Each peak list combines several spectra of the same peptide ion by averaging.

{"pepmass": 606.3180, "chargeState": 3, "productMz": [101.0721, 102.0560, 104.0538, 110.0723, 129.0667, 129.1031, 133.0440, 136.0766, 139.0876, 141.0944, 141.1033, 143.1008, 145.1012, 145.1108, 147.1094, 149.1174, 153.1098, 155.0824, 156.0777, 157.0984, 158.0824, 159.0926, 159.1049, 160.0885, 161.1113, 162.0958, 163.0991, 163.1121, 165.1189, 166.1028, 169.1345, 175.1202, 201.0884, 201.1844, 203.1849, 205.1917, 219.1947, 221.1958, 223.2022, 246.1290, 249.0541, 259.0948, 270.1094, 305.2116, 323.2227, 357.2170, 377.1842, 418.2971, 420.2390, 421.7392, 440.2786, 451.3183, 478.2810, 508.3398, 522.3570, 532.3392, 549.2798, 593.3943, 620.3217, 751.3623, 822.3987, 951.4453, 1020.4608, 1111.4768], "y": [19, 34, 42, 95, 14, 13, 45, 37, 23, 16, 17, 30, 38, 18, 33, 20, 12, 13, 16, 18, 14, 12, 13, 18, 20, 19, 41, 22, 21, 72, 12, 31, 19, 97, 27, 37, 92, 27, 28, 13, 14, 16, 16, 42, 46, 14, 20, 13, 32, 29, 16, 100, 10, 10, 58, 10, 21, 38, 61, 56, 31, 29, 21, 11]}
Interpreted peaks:
m/z 451.3183: y1 +K[iTRAQ8plex]
m/z 522.3570: y2 +A
m/z 593.3943: y3 +A
m/z 420.2390: b1 +[iTRAQ8plex]-D
m/z 549.2798: b2 +E
m/z 620.3217: b3 +A
m/z 751.3623: b4 +M
m/z 822.3987: b5 +A
m/z 951.4453: b6 +E
m/z 1111.4768: b7 +C[Carbamidomethyl]
m/z 102.0560: imm(E)
m/z 104.0538: imm(M)
m/z 133.0440: imm(C(cam))
m/z 305.2116: tag ion
Plausible peptides:
1) [iTRAQ8plex]-DEAMAEC[Carbamidomethyl]LAAK[iTRAQ8plex] - high, 99%
Elemental formula: C62[13C]14H129N19[15N]2O25S2; Calculated mass: 1815.9320 Da; Bonds covered: 10 of 10; Protein: Putative cellulose biosynthesis protein BcsQ (bcsQ, P37655); Residues the ladder does not order: none

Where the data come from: Sample species: Escherichia coli. The data were collected using HCD fragmentation.